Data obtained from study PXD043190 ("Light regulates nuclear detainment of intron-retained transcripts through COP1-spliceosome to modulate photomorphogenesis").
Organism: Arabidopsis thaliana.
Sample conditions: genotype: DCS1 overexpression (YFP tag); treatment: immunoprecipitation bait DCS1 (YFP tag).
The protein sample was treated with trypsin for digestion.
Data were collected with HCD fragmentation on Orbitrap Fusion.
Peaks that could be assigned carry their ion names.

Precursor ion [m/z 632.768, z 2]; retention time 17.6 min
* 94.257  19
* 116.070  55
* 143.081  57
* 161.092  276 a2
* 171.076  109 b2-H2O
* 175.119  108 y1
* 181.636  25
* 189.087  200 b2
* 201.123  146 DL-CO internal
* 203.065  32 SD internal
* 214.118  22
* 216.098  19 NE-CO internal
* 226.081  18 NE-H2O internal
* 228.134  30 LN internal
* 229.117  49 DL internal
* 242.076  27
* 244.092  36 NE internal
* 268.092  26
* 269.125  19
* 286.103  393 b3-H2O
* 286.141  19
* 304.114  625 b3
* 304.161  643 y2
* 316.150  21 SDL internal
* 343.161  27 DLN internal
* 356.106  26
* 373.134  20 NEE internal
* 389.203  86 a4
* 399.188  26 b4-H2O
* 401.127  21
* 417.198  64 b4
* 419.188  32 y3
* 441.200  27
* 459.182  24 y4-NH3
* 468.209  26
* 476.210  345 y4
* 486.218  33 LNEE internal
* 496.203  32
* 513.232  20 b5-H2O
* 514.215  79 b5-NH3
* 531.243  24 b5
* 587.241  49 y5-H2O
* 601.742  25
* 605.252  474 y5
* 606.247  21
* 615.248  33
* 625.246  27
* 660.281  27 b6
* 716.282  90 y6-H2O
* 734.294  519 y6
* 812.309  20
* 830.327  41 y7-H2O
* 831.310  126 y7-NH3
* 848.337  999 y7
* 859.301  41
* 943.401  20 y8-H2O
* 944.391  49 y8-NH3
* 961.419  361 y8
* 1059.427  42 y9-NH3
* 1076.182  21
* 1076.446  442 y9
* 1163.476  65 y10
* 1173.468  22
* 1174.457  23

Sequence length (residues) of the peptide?
It contains 11 residues.

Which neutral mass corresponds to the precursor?
(m/z − 1.00728) × 2 = 1263.521 Da.

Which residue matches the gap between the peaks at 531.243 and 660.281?
The two peaks differ by 129.038; this matches glutamate (E), residue mass 129.043.

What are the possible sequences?
TSDLNEEGDER
How sure: 99%